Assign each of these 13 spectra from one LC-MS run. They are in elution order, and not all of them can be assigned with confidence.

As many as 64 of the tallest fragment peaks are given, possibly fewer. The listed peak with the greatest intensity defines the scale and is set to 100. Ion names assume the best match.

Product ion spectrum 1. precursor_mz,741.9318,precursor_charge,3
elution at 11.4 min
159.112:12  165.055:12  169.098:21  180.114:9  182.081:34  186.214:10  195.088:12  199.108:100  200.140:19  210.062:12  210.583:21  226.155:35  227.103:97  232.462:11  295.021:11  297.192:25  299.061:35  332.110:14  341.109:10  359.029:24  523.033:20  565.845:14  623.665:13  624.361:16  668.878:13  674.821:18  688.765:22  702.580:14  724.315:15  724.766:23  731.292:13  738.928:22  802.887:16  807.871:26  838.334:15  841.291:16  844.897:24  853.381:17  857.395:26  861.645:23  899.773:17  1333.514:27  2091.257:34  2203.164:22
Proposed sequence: not identified
Precursor neutral mass: 2222.774 Da

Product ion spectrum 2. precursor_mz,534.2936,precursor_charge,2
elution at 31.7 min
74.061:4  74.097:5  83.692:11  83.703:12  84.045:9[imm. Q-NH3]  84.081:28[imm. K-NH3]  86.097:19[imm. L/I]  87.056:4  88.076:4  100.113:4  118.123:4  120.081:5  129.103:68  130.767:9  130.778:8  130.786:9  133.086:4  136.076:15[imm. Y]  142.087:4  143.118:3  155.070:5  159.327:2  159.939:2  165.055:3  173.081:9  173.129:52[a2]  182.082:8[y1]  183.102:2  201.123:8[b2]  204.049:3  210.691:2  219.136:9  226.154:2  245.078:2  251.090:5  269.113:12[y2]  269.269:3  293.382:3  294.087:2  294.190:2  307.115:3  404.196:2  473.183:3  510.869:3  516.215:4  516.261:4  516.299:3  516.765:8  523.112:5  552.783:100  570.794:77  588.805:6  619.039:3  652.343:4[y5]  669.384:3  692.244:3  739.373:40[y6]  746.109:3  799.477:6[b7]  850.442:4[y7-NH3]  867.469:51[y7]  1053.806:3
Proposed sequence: SLKSRVQSY
P(correct): 80%
Precursor neutral mass: 1066.573 Da

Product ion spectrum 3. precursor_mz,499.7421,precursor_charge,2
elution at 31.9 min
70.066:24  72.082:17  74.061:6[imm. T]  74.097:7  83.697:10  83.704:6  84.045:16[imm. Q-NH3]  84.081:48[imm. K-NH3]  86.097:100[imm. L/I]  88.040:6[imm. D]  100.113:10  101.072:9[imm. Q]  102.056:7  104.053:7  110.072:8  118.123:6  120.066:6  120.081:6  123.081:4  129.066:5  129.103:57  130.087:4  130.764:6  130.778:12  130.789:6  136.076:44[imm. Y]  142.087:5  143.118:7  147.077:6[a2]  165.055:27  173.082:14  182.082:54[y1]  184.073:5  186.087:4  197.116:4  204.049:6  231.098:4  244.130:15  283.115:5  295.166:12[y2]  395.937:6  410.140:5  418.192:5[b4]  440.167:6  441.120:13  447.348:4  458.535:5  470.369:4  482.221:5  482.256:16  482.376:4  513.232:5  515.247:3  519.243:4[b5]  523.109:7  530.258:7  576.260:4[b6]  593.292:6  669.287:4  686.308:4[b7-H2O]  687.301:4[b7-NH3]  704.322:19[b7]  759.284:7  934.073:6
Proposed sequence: SSKDTGQLY
P(correct): 90%
Formula: C42H67N11O17
Source protein: Ran-binding protein 3 (RANBP3, Q9H6Z4)
Protein's organism: Homo sapiens
Precursor neutral mass: 997.470 Da

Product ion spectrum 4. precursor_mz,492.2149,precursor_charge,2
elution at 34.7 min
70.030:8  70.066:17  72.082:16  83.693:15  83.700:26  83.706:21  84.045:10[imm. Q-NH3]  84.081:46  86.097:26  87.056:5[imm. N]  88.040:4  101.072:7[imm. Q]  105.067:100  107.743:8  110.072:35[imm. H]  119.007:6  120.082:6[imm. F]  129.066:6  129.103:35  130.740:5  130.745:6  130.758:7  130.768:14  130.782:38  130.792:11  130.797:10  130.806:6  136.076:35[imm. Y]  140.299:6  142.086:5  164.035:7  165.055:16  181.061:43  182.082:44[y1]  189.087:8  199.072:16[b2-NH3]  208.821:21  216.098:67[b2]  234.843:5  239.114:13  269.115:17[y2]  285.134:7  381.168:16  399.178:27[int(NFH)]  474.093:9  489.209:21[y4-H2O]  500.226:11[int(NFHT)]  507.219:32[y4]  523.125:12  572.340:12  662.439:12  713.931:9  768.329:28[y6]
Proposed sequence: SQNFHTSY
P(correct): 80%
Precursor neutral mass: 982.415 Da

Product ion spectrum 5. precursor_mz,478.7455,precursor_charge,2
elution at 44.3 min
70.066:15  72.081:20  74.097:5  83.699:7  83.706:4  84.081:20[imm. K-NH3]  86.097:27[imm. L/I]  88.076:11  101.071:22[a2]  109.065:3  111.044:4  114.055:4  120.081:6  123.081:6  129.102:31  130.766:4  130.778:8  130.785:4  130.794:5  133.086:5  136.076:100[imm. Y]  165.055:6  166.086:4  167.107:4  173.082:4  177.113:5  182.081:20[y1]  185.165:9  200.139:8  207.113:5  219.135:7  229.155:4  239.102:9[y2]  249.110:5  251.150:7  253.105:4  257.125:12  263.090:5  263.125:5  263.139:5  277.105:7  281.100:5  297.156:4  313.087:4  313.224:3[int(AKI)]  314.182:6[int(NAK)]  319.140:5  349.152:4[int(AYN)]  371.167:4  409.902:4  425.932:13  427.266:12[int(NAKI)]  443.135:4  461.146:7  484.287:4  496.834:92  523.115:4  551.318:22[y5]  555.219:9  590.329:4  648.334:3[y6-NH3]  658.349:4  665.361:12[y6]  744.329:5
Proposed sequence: GAYNAKIGY
P(correct): 80%
Precursor neutral mass: 955.476 Da

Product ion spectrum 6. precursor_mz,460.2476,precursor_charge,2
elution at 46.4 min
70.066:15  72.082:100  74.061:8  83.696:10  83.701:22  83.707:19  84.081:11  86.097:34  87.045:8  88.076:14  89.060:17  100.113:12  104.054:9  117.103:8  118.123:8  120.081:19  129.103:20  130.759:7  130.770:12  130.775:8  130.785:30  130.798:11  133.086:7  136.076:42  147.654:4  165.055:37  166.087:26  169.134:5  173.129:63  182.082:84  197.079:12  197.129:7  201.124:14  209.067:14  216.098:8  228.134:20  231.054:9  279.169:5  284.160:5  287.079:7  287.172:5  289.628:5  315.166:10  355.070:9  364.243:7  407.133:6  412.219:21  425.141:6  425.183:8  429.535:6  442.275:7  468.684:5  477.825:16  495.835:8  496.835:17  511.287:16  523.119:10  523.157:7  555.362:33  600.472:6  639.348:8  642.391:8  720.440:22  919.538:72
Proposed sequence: none found
Precursor neutral mass: 918.481 Da

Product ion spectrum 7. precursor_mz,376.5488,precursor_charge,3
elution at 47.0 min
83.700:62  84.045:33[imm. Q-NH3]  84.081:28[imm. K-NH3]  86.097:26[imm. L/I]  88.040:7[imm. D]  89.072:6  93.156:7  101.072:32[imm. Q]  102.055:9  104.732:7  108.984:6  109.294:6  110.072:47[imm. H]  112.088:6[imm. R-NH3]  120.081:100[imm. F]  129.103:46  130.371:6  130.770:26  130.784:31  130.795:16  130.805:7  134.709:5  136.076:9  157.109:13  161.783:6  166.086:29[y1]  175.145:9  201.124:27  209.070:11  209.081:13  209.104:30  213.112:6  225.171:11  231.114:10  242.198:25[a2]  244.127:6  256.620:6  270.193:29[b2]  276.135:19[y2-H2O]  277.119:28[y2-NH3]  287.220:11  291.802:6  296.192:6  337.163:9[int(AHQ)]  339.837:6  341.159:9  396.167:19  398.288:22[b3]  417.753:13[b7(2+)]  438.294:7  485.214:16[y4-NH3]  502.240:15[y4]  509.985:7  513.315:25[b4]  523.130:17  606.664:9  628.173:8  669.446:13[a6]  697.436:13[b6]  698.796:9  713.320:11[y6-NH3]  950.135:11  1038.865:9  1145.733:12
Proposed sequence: RIKDLAHQF
P(correct): 99%
Formula: C51H82N16O13
Source protein: ADP-ribosyl cyclase/cyclic ADP-ribose hydrolase 1 (CD38, P28907)
Protein's organism: Homo sapiens
Precursor neutral mass: 1126.625 Da

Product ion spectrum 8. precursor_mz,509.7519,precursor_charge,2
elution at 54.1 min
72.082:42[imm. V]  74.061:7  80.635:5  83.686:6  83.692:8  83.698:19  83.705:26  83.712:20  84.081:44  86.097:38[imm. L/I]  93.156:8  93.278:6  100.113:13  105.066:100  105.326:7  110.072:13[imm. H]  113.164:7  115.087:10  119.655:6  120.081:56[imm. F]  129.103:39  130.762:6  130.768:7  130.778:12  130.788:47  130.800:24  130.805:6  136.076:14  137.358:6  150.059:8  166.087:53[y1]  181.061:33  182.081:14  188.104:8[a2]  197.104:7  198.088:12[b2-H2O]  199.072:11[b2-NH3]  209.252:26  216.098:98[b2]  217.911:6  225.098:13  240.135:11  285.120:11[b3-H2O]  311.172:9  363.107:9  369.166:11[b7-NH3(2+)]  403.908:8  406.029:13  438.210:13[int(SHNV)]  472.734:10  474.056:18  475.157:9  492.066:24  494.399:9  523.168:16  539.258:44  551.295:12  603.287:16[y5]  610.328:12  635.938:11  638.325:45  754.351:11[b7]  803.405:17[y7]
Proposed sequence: SQSLSHNVF
P(correct): 75%
Precursor neutral mass: 1017.489 Da

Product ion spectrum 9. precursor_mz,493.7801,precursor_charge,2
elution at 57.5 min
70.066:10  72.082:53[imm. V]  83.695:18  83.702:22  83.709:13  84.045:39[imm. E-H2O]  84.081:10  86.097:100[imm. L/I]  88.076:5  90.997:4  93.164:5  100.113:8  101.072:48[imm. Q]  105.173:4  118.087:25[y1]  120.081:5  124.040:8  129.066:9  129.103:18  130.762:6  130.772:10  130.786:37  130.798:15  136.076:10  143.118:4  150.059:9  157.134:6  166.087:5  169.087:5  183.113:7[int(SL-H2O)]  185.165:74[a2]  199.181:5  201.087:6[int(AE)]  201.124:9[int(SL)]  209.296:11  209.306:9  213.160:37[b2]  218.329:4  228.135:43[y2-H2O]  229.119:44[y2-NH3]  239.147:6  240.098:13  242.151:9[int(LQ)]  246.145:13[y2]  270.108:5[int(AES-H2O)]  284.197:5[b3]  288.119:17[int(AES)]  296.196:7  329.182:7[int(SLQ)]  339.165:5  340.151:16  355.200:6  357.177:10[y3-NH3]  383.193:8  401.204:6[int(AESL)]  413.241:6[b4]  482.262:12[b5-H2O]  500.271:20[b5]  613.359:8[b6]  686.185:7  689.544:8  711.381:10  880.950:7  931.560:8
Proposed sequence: IVAESLQQV
P(correct): 95%
Formula: C43H75N11O15
Source protein: Signal transducer and activator of transcription 1-alpha/beta (STAT1, P42224)
Protein's organism: Homo sapiens
Precursor neutral mass: 985.546 Da

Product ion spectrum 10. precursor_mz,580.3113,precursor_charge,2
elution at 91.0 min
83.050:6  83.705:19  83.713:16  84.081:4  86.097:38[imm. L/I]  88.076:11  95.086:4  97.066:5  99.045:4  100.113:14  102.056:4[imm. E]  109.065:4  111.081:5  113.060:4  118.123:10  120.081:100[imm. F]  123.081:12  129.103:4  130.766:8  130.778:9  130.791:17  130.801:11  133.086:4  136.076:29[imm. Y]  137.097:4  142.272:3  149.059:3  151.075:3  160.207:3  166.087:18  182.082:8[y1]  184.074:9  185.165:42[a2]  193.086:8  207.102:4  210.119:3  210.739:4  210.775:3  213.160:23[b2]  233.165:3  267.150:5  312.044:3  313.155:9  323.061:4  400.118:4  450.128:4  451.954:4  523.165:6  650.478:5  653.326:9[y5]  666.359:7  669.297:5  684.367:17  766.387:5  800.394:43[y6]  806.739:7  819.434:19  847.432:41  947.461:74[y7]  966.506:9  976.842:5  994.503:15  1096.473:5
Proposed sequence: VLFFERSVY
P(correct): 65%
Precursor neutral mass: 1158.608 Da

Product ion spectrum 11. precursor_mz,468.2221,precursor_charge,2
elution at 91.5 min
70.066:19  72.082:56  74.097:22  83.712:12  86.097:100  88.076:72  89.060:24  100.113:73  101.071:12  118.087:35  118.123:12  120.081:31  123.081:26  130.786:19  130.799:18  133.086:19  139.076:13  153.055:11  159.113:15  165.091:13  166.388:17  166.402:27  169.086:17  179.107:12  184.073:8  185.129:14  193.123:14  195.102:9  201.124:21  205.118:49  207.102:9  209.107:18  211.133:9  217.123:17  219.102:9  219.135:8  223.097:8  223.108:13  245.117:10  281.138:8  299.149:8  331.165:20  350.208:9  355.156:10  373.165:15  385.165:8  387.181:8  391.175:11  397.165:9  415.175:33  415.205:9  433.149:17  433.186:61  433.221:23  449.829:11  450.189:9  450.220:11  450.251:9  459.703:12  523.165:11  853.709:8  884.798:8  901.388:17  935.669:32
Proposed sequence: no confident match
Precursor neutral mass: 934.430 Da

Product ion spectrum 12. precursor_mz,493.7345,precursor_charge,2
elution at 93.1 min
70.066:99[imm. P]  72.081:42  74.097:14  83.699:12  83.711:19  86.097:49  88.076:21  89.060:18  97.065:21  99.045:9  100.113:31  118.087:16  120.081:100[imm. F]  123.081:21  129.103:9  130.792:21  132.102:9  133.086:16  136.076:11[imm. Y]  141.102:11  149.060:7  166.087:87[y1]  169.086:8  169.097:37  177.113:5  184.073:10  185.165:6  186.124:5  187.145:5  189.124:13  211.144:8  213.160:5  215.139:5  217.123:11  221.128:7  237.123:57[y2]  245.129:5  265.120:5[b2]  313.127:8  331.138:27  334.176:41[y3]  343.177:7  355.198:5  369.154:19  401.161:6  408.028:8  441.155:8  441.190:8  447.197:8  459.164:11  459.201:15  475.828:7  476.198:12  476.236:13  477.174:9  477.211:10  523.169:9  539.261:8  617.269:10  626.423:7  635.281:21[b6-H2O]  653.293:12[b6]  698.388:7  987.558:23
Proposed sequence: TYGPSFPAF
P(correct): 75%
Precursor neutral mass: 985.454 Da

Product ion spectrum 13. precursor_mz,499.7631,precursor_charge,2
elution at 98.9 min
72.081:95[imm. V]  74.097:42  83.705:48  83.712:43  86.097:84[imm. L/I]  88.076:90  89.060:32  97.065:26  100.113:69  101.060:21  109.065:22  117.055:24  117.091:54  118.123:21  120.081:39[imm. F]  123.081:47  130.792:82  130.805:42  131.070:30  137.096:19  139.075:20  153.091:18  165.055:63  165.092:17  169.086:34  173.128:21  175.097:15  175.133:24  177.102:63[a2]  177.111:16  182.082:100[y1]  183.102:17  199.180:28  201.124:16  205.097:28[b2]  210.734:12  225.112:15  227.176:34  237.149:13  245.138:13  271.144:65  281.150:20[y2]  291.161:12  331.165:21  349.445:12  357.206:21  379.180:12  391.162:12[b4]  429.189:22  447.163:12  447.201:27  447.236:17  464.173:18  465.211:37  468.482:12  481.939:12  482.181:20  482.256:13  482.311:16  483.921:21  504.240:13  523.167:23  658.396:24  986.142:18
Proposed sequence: GFADIITVY
P(correct): 90%
Formula: C48H71N9O14
Source protein: Protein arginine N-methyltransferase 2 (PRMT2, P55345)
Protein's organism: Homo sapiens
Precursor neutral mass: 997.512 Da

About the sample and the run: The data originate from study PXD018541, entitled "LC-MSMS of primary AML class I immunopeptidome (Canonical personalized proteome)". The sample material stems from Homo sapiens. The sample: material: leukemic blasts; clinical group: acute myeloid leukemia; extract: MHC class I peptides. The peptides were measured without protease digestion. Instrument for these spectra: Q Exactive HF.